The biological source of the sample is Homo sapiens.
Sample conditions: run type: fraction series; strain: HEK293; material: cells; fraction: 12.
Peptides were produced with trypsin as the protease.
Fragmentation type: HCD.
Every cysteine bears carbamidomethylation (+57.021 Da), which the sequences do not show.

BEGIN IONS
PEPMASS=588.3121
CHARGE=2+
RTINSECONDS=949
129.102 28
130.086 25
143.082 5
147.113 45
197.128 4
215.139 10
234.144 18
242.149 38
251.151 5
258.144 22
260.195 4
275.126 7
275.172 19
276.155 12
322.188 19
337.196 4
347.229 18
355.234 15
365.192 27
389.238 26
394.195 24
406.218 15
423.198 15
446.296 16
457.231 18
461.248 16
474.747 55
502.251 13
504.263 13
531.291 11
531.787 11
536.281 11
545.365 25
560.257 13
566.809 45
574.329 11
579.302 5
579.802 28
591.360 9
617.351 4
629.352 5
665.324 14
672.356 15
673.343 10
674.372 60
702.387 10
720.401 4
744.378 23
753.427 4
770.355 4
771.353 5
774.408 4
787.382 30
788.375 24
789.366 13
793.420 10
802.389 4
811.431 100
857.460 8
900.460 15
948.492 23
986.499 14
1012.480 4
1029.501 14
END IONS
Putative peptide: (carb)-ALHHGIDLEK
How sure: high
Calculated monoisotopic mass: 1174.6095 Da; Precursor error: +0.1 ppm; Protein: Aspartate--tRNA ligase, cytoplasmic (DARS1, P14868); Location: 442-451; Organism: Homo sapiens; Order not fixed by the main ion series: none
Explained peaks: 811.431 y7; 674.372 y6; 474.747 y8(2+); 147.113 y1; 787.382 b7; 129.102 y1-18; 579.802 p-17(2+); 365.192 b3; 389.238 y3; 130.086 y1-17; 394.195 b7(2+); 948.492 y8; 258.144 y2-18; 672.356 b6; 423.198 internal-HGID; 406.218 y7(2+); 900.460 b8; 1029.501 b9; 504.263 y4; 502.251 b4; 276.155 y2; 531.291 y9(2+); 793.420 y7-18; 275.126 internal-HH; 251.151 internal-LH; 579.302 p-18(2+); 337.196 a3; 617.351 y5